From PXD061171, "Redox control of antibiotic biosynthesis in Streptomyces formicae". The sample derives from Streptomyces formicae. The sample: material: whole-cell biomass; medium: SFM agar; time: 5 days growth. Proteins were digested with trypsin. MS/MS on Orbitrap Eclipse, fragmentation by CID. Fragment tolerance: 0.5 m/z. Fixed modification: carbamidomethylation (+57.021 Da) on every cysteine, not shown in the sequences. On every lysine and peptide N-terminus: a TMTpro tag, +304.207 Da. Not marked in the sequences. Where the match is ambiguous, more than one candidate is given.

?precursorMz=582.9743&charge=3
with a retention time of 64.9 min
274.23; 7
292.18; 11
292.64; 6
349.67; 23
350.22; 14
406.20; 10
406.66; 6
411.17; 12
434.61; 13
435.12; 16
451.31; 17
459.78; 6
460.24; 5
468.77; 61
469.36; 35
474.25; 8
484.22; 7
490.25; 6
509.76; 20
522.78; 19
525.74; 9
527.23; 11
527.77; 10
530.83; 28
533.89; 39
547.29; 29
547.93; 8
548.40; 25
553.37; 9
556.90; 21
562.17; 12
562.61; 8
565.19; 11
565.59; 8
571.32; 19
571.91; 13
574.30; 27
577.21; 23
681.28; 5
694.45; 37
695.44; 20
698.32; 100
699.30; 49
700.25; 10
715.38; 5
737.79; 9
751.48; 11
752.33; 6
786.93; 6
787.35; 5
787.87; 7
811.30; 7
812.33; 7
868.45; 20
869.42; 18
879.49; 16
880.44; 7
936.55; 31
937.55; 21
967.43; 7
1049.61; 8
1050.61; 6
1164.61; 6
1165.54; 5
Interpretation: ELFGQGIDGDHVR
Assignment confidence: 0.99
Modified residues: only the fixed ones | Theoretical neutral mass: 1745.9021 Da | Intensity explained: 56% | Bonds covered: 10 of 12 | Stretches of unproven order: E1-L2, G9-D10
Interpreted peaks: 274.23 -> y2, 292.18 -> y5(2+), 349.67 -> y6(2+), 406.20 -> y7(2+) or a1, 411.17 -> y3, 435.12 -> y8(2+), 459.78 -> b6-H2O(2+), 468.77 -> b6(2+), 527.23 -> y10(2+), 547.29 -> b2, 577.21 -> prec-H2O(3+), 681.28 -> y6-NH3, 694.45 -> b3, 695.44 -> b3 M+1, 698.32 -> y6, 699.30 -> y6 M+1, 737.79 -> b11(2+), 751.48 -> b4, 752.33 -> b4 M+1, 786.93 -> b12(2+), 811.30 -> y7, 868.45 -> y8, 879.49 -> b5, 880.44 -> b5 M+1, 936.55 -> b6, 937.55 -> b6 M+1, 1049.61 -> b7, 1050.61 -> b7 M+1, 1164.61 -> b8, 1165.54 -> b8 M+1